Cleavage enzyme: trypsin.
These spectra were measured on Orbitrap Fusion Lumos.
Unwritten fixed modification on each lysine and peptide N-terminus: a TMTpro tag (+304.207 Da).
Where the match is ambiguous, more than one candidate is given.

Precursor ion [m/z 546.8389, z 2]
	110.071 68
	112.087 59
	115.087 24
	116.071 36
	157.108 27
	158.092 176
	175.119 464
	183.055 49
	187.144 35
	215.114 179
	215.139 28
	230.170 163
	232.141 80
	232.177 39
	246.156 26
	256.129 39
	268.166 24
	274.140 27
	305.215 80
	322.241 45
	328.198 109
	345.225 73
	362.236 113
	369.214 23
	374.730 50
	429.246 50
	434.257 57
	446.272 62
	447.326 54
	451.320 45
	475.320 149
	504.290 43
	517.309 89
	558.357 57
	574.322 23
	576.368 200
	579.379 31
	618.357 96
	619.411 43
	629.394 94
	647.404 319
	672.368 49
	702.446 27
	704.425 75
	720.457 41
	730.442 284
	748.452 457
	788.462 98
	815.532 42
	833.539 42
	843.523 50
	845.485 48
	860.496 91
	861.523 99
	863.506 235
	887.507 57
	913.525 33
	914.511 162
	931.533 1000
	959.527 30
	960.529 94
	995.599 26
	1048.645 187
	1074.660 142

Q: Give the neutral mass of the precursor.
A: 1091.663 Da, found by subtracting 1.00728 from the m/z and multiplying the difference by 2.

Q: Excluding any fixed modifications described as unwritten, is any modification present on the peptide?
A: None.

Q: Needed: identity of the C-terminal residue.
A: Arginine [R].

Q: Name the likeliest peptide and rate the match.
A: GLTATLGR
Reliability: 99%

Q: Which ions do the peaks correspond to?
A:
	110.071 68 none
	112.087 59 Imm-R-NH3
	115.087 24 none
	116.071 36 none
	157.108 27 y1-H2O
	158.092 176 y1-NH3
	175.119 464 y1
	183.055 49 none
	187.144 35 int(LT-CO)
	215.114 179 y2-NH3
	215.139 28 int(LT)
	230.170 163 none
	232.141 80 y2
	232.177 39 none
	246.156 26 none
	256.129 39 int(TAT-H2O)
	268.166 24 none
	274.140 27 int(TAT)
	305.215 80 whole tag
	322.241 45 none
	328.198 109 y3-NH3
	345.225 73 y3
	362.236 113 b1
	369.214 23 none
	374.730 50 none
	429.246 50 y4-NH3
	434.257 57 none
	446.272 62 y4
	447.326 54 a2
	451.320 45 none
	475.320 149 b2
	504.290 43 none
	517.309 89 y5
	558.357 57 b3-H2O
	574.322 23 none
	576.368 200 b3
	579.379 31 none
	618.357 96 y6
	619.411 43 a4
	629.394 94 b4-H2O
	647.404 319 b4
	672.368 49 none
	702.446 27 none
	704.425 75 none
	720.457 41 a5
	730.442 284 b5-H2O
	748.452 457 b5
	788.462 98 none
	815.532 42 none
	833.539 42 none
	843.523 50 b6-H2O
	845.485 48 none
	860.496 91 none
	861.523 99 none
	863.506 235 none
	887.507 57 none
	913.525 33 none
	914.511 162 none
	931.533 1000 none
	959.527 30 none
	960.529 94 none
	995.599 26 none
	1048.645 187 none
	1074.660 142 none

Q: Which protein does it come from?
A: Mitochondrial 2-oxodicarboxylate carrier (Slc25a21, Q8BZ09), residues 170 to 177.

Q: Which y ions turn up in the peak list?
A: y1, y2, y3, y4, y5 and y6.

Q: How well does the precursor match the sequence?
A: m/z (calc) = 546.8385; error = +0.8 ppm.